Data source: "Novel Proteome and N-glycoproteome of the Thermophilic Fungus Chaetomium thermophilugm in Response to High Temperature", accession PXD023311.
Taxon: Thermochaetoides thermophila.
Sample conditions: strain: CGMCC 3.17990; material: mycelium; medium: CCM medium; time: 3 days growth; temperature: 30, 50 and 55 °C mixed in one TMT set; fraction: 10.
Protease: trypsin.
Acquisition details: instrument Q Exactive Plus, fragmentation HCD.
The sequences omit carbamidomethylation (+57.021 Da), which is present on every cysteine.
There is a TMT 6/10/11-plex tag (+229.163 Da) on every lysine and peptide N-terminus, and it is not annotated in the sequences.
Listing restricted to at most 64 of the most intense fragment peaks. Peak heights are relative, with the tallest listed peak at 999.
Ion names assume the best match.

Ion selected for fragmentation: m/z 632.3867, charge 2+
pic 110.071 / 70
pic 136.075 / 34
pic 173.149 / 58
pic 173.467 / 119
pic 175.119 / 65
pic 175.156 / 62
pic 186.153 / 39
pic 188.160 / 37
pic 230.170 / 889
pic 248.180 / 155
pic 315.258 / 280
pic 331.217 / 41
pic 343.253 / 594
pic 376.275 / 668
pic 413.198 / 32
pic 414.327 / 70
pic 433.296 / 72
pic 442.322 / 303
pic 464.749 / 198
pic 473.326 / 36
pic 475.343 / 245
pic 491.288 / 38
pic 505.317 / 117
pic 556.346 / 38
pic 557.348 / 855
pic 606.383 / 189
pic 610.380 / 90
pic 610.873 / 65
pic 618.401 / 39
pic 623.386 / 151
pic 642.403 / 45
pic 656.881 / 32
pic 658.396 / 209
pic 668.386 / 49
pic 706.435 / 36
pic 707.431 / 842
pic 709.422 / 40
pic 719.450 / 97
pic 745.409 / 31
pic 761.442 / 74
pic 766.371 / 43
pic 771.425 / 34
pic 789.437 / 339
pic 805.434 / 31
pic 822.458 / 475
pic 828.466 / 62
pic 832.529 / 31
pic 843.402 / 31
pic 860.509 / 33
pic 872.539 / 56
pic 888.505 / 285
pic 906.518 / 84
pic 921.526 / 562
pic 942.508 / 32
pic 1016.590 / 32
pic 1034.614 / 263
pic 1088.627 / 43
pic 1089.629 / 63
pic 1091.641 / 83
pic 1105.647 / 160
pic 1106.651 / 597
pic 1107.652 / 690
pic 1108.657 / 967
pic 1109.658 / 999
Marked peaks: 376.28: y(1), 475.34: y(2), 606.38: y(3), 707.43: y(4), 822.46: y(5), 921.53: y(6), 343.25: b(1), 442.32: b(2), 557.35: b(3), 658.40: b(4), 789.44: b(5), 888.51: b(6), 805.43: y(5)-NH3, 771.43: b(5)-H2O, 315.26: a(1), 414.33: a(2), 761.44: a(5), 860.51: a(6), 623.39: parent-H2O 2+, 230.17: intact tag
Hits:
  LVDTMVK: secure
Modified residues: only the fixed ones
Monoisotopic mass: 1262.7674 Da
Mass error: -6.8 ppm
Bonds covered: 6 of 6
Protein match: NADH-ubiquinone oxidoreductase-like protein (CTHT_0029890, G0S8H4)
Location: 232-238
Protein's organism: Chaetomium thermophilum
Stretches of unproven order: none